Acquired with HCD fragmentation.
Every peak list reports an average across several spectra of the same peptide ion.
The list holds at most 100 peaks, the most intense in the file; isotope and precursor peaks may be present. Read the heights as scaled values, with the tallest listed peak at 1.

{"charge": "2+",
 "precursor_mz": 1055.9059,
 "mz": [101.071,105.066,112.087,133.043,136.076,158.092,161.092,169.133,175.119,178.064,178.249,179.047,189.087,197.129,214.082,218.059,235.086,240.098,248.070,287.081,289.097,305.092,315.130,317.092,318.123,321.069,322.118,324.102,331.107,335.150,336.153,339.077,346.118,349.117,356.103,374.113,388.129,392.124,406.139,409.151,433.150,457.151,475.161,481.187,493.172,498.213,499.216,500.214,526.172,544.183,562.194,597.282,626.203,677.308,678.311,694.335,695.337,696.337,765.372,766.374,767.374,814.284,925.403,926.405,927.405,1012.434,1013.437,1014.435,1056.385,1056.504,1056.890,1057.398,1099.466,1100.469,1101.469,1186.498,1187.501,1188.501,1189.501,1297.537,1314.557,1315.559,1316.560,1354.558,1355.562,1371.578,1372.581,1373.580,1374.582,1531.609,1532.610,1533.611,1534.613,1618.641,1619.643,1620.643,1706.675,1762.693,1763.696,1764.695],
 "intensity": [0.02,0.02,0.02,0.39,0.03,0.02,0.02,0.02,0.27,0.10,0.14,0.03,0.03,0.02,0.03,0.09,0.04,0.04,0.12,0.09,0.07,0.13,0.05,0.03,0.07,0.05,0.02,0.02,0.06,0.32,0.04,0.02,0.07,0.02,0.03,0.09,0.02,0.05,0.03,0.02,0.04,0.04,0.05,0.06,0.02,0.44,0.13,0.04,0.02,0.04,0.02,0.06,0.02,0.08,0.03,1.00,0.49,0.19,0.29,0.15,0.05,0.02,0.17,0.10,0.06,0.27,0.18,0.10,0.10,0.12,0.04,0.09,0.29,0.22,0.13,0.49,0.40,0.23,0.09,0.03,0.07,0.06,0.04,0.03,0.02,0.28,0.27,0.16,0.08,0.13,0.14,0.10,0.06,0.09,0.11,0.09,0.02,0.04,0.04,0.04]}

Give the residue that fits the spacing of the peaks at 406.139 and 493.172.
It works out to 87.033, which fits serine (S) (residue mass 87.032).

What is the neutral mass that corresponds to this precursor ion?
Neutral mass: 2109.797 Da; formula: (m/z − 1.00728) × 2.

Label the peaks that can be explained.
mz,ion
101.071,imm(Q)
112.087,imm(R-NH3)
133.043,imm(C(cam))
136.076,imm(Y)
158.092,y1-NH3+
161.092,a2+
169.133,int PV-CO
175.119,y1+
189.087,b2+
197.129,int PV
218.059,int C[Carbamidomethyl]G
248.070,int SC[Carbamidomethyl]
287.081,int SC[Carbamidomethyl]G-H2O
305.092,int SC[Carbamidomethyl]G
318.123,y2-NH3+
324.102,int YC[Carbamidomethyl]
331.107,b3-H2O+
335.150,y2+
336.153,y2+ M+1
346.118,int C[Carbamidomethyl]GQ
349.117,b3+
388.129,b4-H2O+
392.124,int SC[Carbamidomethyl]GS
406.139,b4+
433.150,int SC[Carbamidomethyl]GQ
475.161,b5-H2O+
481.187,y3-NH3+
493.172,b5+
498.213,y3+
499.216,y3+ M+1
500.214,y3+ M+2
562.194,b6-H2O+
597.282,y4+
677.308,y5-NH3+
678.311,y5-NH3+ M+1
694.335,y5+
695.337,y5+ M+1
696.337,y5+ M+2
765.372,y6+
766.374,y6+ M+1
767.374,y6+ M+2
925.403,y7+
926.405,y7+ M+1
927.405,y7+ M+2
1012.434,y8+
1013.437,y8+ M+1
1014.435,y8+ M+2
1099.466,y9+
1100.469,y9+ M+1
1101.469,y9+ M+2
1186.498,y10+
1187.501,y10+ M+1
1188.501,y10+ M+2
1189.501,y10+ M+3
1297.537,y11-NH3+
1314.557,y11+
1315.559,y11+ M+1
1316.560,y11+ M+2
1354.558,y12-NH3+
1355.562,y12-NH3+ M+1
1371.578,y12+
1372.581,y12+ M+1
1373.580,y12+ M+2
1374.582,y12+ M+3
1531.609,y13+
1532.610,y13+ M+1
1533.611,y13+ M+2
1534.613,y13+ M+3
1618.641,y14+
1619.643,y14+ M+1
1620.643,y14+ M+2
1762.693,y16+
1763.696,y16+ M+1
1764.695,y16+ M+2

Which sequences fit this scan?
TSC[Carbamidomethyl]GSSC[Carbamidomethyl]GQSSSC[Carbamidomethyl]APVYC[Carbamidomethyl]R (0.99)

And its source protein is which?
Keratin-associated protein 9-6 (KRTAP9-6, A8MVA2), residues 99 to 117; the same sequence is also encoded elsewhere (other genes: 3).

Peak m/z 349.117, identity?
The peak at m/z 349.117 comes from b3+, that is, the first 3 residues (TSC), charge 1+.